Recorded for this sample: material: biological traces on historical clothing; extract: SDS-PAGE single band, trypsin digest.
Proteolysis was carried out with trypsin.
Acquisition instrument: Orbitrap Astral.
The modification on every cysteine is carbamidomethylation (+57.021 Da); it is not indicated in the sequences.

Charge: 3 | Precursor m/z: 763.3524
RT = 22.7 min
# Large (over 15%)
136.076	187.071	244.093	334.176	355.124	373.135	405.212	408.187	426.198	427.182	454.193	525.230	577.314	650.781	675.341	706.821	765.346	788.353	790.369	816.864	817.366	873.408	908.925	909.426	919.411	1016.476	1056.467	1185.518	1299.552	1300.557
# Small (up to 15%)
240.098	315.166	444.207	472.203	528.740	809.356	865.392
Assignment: EGADVAIGYLNEHEDAQETAR 99%
PTMs: none
Elemental formula: C95H146N28O38
Theoretical neutral mass: 2287.0353 Da
Error: +0.0 ppm
Intensity explained: 78%
Cleavages seen: 13 of 20
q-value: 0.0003
Measured neutral mass: 2287.035 Da
Fragment ions: 136.076 imm. Y, 187.071 b2, 240.098 b3-H2O, 244.093 int. NE, 334.176 int. IGY, 355.124 b4-H2O, 373.135 b4, 405.212 int. AIGY, 444.207 a5, 454.193 b5-H2O, 472.203 b5, 525.230 b6-H2O, 528.740 y9 2+, 675.341 y6, 706.821 y12 2+, 788.353 y13 2+, 790.369 y7, 816.864 y14 2+, 817.366 y14 2+ 13C, 873.408 y15 2+, 908.925 y16 2+, 909.426 y16 2+ 13C, 919.411 y8, 1056.467 y9, 1185.518 y10, 1299.552 y11